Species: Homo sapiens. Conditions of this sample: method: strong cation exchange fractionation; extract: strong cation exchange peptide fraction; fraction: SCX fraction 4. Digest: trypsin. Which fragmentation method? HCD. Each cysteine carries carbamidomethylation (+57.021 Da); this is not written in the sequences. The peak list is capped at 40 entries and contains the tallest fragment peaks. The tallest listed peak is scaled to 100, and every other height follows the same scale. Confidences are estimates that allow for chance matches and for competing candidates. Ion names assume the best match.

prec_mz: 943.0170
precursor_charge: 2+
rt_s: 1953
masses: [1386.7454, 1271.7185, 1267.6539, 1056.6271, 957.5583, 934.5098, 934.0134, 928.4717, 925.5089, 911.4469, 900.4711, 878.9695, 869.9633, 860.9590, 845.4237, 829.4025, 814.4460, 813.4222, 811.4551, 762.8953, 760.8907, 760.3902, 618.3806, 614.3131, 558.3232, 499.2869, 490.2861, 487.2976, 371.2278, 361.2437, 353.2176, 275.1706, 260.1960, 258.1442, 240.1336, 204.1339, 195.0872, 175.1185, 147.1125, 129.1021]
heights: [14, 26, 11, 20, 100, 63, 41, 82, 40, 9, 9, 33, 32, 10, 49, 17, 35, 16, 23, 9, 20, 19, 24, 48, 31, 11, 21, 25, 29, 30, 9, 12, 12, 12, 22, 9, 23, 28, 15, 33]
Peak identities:
* 129.1021 = y1-H2O
* 147.1125 = y1
* 240.1336 = b2-H2O
* 258.1442 = b2
* 260.1960 = y2
* 353.2176 = b3-H2O
* 361.2437 = y3
* 371.2278 = b3
* 490.2861 = y4
* 499.2869 = b4
* 614.3131 = b5
* 618.3806 = y5
* 762.8953 = b13(2+)
* 813.4222 = b14(2+)
* 814.4460 = y14(2+)
* 829.4025 = b7
* 860.9590 = b15-H2O(2+)
* 869.9633 = b15(2+)
* 878.9695 = y15(2+)
* 900.4711 = a8
* 911.4469 = b8-NH3
* 928.4717 = b8
* 934.0134 = prec-H2O(2+)
* 934.5098 = prec-NH3(2+)
* 957.5583 = y8
* 1056.6271 = y9
* 1267.6539 = b11
* 1271.7185 = y11
* 1386.7454 = y12
Potential peptides:
  KEIQDSQVPLEKETLK | 0.99
PTMs: none | Mass error: -0.5 ppm | Backbone bonds with an ion: 12 of 15 | Organism: Homo sapiens | Neutral mass: 1884.019 Da | Stretches of unproven order: S6-Q7, P9-E11